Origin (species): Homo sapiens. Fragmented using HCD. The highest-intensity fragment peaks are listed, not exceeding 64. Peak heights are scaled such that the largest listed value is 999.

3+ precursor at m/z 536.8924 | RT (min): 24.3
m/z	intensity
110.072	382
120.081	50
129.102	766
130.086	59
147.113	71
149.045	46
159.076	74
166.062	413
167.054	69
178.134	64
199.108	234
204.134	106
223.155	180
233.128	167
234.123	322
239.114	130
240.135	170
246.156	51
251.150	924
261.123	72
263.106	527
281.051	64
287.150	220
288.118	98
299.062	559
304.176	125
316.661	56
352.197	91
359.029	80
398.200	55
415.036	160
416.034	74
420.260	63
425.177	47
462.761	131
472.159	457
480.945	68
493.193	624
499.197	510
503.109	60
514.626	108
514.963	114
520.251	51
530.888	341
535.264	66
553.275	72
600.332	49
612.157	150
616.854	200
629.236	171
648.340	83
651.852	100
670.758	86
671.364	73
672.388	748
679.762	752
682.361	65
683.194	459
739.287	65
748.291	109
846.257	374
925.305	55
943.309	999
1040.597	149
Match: IHTGEKPYAC[+57.0215]SEC[+57.0215]G
ID confidence: uncertain
Precursor neutral mass: 1607.655 Da
Annotated peaks:
943.309 y8
251.150 b2
679.762 y12++
499.197 y13+++
683.194 y6
110.072 immonium H
846.257 y7
530.888 parent-H2O+++
223.155 a2
629.236 y11++
612.157 y5
748.291 y13++
352.197 b3
670.758 y12-H2O++
648.340 b6-H2O
739.287 y13-H2O++
925.305 y8-H2O
520.251 b5-H2O